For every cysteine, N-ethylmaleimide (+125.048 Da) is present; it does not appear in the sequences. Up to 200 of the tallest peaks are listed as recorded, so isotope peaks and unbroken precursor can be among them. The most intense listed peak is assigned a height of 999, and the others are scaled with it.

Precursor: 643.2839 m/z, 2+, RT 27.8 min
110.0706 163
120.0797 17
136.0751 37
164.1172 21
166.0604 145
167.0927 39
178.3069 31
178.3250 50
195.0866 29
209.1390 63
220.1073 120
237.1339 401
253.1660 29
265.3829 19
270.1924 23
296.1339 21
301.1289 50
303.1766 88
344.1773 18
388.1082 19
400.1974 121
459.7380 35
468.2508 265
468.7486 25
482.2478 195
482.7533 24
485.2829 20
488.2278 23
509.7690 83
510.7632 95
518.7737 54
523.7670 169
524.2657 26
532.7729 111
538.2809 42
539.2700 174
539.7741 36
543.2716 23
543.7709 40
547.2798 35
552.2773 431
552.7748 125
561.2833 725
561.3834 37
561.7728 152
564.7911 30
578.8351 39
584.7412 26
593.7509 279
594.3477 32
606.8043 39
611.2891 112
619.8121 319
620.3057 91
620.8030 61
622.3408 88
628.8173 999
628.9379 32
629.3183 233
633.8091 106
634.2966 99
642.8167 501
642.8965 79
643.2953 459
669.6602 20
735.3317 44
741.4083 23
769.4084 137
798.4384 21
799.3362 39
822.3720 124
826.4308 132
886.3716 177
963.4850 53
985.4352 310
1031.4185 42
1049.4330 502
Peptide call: VHYSSM(ox)FDAGR
Certainty: very high
Modified residues: oxidation on M6
Monoisotopic mass: 1284.5557 Da
Error: -1.9 ppm
Bonds covered: 5 of 10
Neutral mass: 1284.553 Da
Residues whose order the peaks leave open: S5-D8, A9-R11
Fragment ions: 303.1766 (y3); 799.3362 (y7); 886.3716 (y8); 1049.4330 (y9); 593.7509 (y10++); 237.1339 (b2); 400.1974 (b3); 822.3720 (y8-CH4SO); 985.4352 (y9-CH4SO); 1031.4185 (y9-H2O); 584.7412 (y10-H2O++); 209.1390 (a2); 110.0706 (imm. H); 120.0797 (imm. F); 136.0751 (imm. Y)

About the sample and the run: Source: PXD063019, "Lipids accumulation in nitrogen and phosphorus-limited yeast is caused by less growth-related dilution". Species in the dataset: Yarrowia lipolytica and Rhodotorula toruloides. The protease used was trypsin. Fragmentation was done with HCD.